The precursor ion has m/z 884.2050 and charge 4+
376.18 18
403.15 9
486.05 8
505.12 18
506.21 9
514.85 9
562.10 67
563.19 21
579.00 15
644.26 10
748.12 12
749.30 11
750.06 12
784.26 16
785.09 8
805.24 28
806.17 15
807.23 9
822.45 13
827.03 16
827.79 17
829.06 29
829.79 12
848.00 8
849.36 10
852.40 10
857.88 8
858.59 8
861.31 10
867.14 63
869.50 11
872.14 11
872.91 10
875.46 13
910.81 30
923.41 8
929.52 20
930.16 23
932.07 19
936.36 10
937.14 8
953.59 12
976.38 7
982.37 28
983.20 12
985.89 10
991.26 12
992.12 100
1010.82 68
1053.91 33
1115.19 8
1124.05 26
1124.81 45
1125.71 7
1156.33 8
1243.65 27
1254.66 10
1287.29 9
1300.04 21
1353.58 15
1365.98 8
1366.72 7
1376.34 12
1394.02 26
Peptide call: [+229.1629]-DVVLQWGEMPTSVAYIHSNQIMGWGEK[+229.1629]
Confidence: 90%
Mods: a TMT 6/10/11-plex tag on the N-terminus and a TMT 6/10/11-plex tag on K27
Precursor mass error: +0.6 ppm
Intensity explained: 29%
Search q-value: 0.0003
Protein's organism: Mus musculus
What each peak is:
y1: 376.18
y5++: 403.15
y2: 505.12
y3: 562.10
y3 isotope: 563.19
y4: 748.12
b5: 784.26
b5 isotope: 785.09
y5: 805.24
y5 isotope: 806.17
y14++: 932.07
y6: 936.36
b15++: 953.59
y18++: 1124.05
b8: 1156.33
b21++: 1300.04
b23++: 1394.02

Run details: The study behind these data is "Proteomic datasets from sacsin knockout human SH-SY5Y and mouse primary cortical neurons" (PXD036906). The biological material was derived from Mus musculus. The protein sample was treated with trypsin for digestion. Peptide fragmentation: CID. MS2 resolution: low (0.5 m/z tolerance).